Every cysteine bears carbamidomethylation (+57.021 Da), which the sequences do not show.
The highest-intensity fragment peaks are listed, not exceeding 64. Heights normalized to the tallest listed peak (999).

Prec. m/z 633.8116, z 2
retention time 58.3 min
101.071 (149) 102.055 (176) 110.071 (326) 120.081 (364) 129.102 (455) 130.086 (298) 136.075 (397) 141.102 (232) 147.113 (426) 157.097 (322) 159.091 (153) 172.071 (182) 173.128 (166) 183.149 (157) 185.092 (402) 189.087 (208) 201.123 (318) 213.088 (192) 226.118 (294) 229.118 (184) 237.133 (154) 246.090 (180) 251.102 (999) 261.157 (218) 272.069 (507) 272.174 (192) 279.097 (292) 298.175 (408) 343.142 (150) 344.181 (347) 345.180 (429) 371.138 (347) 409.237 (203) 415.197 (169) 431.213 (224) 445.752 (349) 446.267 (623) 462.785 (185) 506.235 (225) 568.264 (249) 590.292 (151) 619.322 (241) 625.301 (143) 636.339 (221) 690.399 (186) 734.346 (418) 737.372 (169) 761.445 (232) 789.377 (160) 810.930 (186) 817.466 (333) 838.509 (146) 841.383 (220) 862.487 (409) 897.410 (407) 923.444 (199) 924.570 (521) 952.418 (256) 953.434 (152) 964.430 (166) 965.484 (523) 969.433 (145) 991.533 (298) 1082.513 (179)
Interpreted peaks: 344.181 is y3 +PDL, 431.213 is y4 +S, 568.264 is y5 +H, 841.383 is y7 +CI, 969.433 is y8 +Q, 1082.513 is y9 +L, 590.292 is y10^2 +P, 185.092 is b2 +SP, 298.175 is b3 +L, 923.444 is b8, 229.118 is y2-H2O, 952.418 is y8-NH3, 157.097 is a2, 625.301 is parent-NH3^2, 101.071 is Q immonium, 110.071 is H immonium
Candidate peptides:
1. SPLQCIHSPDL (near certain)
Modified residues: only the fixed ones; Monoisotopic mass: 1265.6074 Da; Bond coverage: 7 of 10; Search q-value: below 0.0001; Protein: Pulmonary surfactant-associated protein B (SFTPB, P07988); Location: 371-381; Cleavage: one end was not made by the enzyme; Order not fixed by the main ion series: C5-I6, P9-L11

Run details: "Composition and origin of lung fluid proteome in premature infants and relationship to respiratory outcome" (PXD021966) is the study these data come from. The origin of the sample is Homo sapiens. Global proteomics of tracheal aspirate and plasma from intubated extremely premature infants with lung injury, to find the composition and origin of lung fluid proteins and candidate biomarkers of later respiratory outcome. This deposit contains tracheal aspirate and plasma runs from different infants. Cleaved with trypsin. The fragmentation method was HCD, and the measurements were made on Q Exactive.